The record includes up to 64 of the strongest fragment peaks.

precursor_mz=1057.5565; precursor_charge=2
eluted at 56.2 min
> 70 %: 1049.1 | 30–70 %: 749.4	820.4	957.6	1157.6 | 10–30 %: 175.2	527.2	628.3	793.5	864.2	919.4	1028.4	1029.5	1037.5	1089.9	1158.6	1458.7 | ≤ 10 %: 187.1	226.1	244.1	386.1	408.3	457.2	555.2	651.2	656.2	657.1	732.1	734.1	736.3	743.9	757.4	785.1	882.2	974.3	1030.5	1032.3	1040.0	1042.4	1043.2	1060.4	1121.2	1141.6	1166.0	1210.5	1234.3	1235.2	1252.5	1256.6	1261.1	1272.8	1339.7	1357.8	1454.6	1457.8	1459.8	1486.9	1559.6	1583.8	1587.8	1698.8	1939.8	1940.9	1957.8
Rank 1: RQLEESVDALSEELVQLR (99%)
Mods: none | Chemical formula: C89H152N26O33 | Theoretical neutral mass: 2113.1015 Da | Precursor error: -1.4 ppm | Backbone bonds with an ion: 8 of 17 | Source protein: Kinesin-1 heavy chain (KIF5B, P33176) | Position in protein: 658-675 | Organism: Homo sapiens | Order not shown by the fragments: R1-E4, S6-D8, S11-E12, L14-L17
What each peak is:
b8 957.6
y10 1157.6
y10 isotope 1158.6
b9 1028.4
y1 175.2
y13 1458.7
b9 isotope 1029.5
b4 527.2
y5 628.3
b10 1141.6
y6 757.4
b5 656.2
y13 isotope 1459.8
y14 1587.8
b12-H2O 1339.7
b11-H2O 1210.5
b13^2+ 743.9

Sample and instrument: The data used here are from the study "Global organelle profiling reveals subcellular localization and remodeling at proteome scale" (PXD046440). The study covers Homo sapiens and Human coronavirus OC43. Recorded for this sample: strain: HEK293; material: cells. Protease for the digest: trypsin. The measurements used Orbitrap Fusion Lumos as the mass spectrometer and HCD for fragmentation. Fragment tolerance: 0.5 m/z.